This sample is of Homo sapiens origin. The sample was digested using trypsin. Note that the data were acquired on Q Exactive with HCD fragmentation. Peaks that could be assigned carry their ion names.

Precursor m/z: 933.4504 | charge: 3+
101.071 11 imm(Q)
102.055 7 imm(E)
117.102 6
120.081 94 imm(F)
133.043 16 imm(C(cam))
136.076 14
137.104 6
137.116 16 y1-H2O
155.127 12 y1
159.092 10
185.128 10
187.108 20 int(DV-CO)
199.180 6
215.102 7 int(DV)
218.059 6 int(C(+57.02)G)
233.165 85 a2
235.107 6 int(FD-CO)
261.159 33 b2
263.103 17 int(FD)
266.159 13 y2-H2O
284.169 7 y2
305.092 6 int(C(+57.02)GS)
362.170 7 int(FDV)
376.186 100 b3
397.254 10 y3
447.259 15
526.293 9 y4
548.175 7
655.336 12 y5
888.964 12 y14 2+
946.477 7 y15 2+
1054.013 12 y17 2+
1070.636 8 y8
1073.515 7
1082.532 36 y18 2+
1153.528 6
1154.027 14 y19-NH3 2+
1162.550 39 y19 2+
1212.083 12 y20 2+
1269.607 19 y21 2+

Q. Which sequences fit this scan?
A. LFDVC(+57.02)GSQDFESDLDR(+10.01)LK(+8.01)EEIEK(+8.01) [99%]

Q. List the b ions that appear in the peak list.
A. b2 and b3.

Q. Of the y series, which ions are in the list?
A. y1, y2, y3, y4, y5, y8, y14, y15, y17, y18, y19, y20 and y21.